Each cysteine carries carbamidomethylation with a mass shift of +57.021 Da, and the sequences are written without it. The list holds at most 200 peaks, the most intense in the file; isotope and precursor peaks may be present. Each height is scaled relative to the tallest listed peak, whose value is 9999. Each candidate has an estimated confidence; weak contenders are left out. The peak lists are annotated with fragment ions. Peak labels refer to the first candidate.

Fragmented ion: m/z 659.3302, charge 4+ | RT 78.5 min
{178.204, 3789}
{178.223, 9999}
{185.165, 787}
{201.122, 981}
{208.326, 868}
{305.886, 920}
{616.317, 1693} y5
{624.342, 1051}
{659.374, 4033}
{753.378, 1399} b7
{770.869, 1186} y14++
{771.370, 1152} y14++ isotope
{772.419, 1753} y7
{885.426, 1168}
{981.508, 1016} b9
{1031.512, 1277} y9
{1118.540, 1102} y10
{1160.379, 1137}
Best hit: [Acetyl]-SK[GG]GPAVGIDLGTTYSCVGVFQHGK [probable, 90%]
Modifications: acetylation on the N-terminus and a diglycine remnant of ubiquitin on K2
Elemental formula: C115H180N32O37S
Calculated mass: 2633.2908 Da
Intensity explained: 30%
Backbone bonds with an ion: 7 of 23
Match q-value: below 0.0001

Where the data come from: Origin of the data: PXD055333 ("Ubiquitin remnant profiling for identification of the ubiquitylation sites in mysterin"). Sampled organism(s): Homo sapiens. Sample details: strain: HEK293T; material: cells; genotype: mysterin ATPase mutant (K2426A/K2775A) overexpression; extract: K-ε-GG ubiquitin remnant peptide enrichment. The protein sample was treated with trypsin for digestion. Acquisition: HCD on Orbitrap Fusion Lumos.